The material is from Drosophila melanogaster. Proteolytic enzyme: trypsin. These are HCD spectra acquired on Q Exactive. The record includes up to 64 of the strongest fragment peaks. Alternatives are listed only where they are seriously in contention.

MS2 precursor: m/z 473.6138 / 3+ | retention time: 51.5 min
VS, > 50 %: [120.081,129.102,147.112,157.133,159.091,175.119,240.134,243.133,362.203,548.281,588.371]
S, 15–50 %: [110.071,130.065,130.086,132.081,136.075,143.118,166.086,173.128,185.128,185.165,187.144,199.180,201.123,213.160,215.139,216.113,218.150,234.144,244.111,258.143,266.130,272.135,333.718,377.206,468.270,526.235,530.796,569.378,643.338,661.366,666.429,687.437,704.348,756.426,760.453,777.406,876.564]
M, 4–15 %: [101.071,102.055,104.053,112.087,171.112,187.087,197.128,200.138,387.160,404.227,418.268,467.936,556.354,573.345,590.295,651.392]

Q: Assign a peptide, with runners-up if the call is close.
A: {"RDDRPLPPLLAR": "near certain"}

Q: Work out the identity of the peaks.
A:
175.119  y1
569.378  y5
666.429  y6
333.718  y6 2+
876.564  y8
272.135  b2
387.160  b3
377.206  b6 2+
530.796  b9 2+
526.235  b4-NH3
467.936  p-NH3 3+
112.087  imm(R-NH3)
468.270  p-NH3 3+ isotope

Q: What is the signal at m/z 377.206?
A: The annotation at m/z 377.206 is b6 2+, which stands for the first 6 residues (RDDRPL), charge 2+.